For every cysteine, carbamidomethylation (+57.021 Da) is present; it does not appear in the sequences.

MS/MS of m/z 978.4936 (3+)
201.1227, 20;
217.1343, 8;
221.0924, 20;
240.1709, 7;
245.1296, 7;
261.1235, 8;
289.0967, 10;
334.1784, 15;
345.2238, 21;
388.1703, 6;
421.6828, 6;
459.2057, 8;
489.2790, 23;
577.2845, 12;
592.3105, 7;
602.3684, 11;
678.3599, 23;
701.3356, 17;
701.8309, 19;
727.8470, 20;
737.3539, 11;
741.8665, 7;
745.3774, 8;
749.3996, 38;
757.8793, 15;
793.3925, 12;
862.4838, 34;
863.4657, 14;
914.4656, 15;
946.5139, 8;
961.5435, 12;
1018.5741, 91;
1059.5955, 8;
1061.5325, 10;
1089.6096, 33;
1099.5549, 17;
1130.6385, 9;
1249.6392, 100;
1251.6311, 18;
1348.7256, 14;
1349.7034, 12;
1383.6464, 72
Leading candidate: APALM[+15.9949]AGHSLGEYSALVCAGVIAFADAVR
Probability correct: 0.90
Modifications: oxidation on M5; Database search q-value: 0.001; Protein's organism: Enterobacter cloacae; Observed mass: 2932.459 Da; Order not shown by the fragments: A1-S14, A15-L16, F24-D26, A27-R29
Fragment matches:
  345.2238 y3+
  678.3599 y6+
  749.3996 y7+
  862.4838 y8+
  961.5435 y9+
  1018.5741 y10+
  1089.6096 y11+
  1249.6392 y12+
  1348.7256 y13+
  701.3356 b14++
  793.3925 b16++
  1383.6464 b14-H2O+
  727.8470 b15-H2O++
  201.1227 int(SL)
  289.0967 int(CAG)
  388.1703 int(VCAG)
  701.8309 b14++ iso1

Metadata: The analysed material came from Enterobacter cloacae. The sample: strain: ATCC 23355; material: cell lysate; extract: streptavidin enrichment of click-labelled proteins. Enzyme used for proteolysis: trypsin. MS instrument: Q Exactive Plus. Multiply charged fragments may be listed at their singly charged m/z, since the data were charge-deconvoluted.